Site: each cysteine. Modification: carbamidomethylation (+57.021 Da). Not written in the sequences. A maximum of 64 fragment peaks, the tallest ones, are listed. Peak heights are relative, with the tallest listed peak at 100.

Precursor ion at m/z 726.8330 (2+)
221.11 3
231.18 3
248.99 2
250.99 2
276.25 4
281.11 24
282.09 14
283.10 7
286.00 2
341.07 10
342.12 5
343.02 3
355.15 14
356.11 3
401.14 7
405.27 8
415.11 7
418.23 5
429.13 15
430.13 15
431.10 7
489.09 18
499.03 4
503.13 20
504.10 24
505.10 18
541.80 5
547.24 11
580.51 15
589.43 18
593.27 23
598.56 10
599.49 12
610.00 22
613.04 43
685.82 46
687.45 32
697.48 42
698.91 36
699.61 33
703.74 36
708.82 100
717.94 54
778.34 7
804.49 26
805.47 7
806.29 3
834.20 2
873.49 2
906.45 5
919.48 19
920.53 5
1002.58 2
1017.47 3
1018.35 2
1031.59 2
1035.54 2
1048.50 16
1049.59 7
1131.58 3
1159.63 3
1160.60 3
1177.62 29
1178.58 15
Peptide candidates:
1. FKEEDEKES[Formyl]QR [0.85]
PTMs: formylation on S9
Chemical formula: C60H93N17O25
Theoretical neutral mass: 1451.6529 Da
Intensity explained: 29%
Cleavages seen: 7 of 10
Assigned peaks:
276.25	b2
401.14	y3-NH3
405.27	b3
418.23	y3
547.24	y4
580.51	y9-H2O++
589.43	y9++
717.94	p-H2O++
778.34	b6
804.49	y6
805.47	y6 M+1
906.45	b7
919.48	y7
920.53	y7 M+1
1017.47	b8-H2O
1018.35	b8-H2O M+1
1031.59	y8-NH3
1035.54	b8
1048.50	y8
1049.59	y8 M+1
1159.63	y9-H2O
1177.62	y9
1178.58	y9 M+1

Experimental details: The biological material was derived from Saccharomyces cerevisiae. Experimental condition: material: Snf2-GFP affinity purification; extract: GFP nanobody pull-down, in-gel trypsin digest. Cleavage enzyme: trypsin. Source instrument: Orbitrap Fusion. Low-resolution MS/MS; allow 0.5 m/z on fragment masses.